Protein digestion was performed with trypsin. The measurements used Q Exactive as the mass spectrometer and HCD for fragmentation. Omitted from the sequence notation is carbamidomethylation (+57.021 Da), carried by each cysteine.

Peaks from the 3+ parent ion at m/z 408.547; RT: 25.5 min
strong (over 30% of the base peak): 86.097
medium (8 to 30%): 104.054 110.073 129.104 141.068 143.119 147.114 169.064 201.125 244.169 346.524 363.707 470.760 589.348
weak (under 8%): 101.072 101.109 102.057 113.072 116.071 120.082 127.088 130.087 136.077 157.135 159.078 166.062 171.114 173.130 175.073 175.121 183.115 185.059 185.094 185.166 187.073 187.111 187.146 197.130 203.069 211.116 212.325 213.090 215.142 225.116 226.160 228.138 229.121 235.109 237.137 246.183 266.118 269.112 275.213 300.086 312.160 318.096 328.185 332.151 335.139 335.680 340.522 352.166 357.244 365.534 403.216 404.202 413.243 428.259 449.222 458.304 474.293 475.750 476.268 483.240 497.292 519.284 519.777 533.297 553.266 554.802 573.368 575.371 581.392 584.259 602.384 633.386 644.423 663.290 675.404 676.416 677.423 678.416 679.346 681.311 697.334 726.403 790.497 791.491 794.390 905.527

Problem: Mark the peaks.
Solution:
147.114  y1
244.169  y2
458.304  y4
589.348  y5
726.403  y6
363.707  y6++
413.243  y7++
470.760  y8++
519.284  y9++
346.524  y9+++
365.534  y10+++
187.073  b2
129.104  y1-H2O
130.087  y1-NH3
226.160  y2-H2O
169.064  b2-H2O
266.118  b3-H2O
102.057  a1
159.078  a2
185.094  internal PD-CO
187.146  internal TL-CO
197.130  internal TL-H2O
213.090  internal PD
215.142  internal TL
237.137  internal VH
269.112  internal HM
312.160  internal PDV
352.166  internal DVH
449.222  internal PDVH
681.311  internal PDVHMT
86.097  immonium L/I
101.109  immonium K
104.054  immonium M
110.073  immonium H

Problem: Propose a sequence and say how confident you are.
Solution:
  EGPDVHMTLPK | 0.99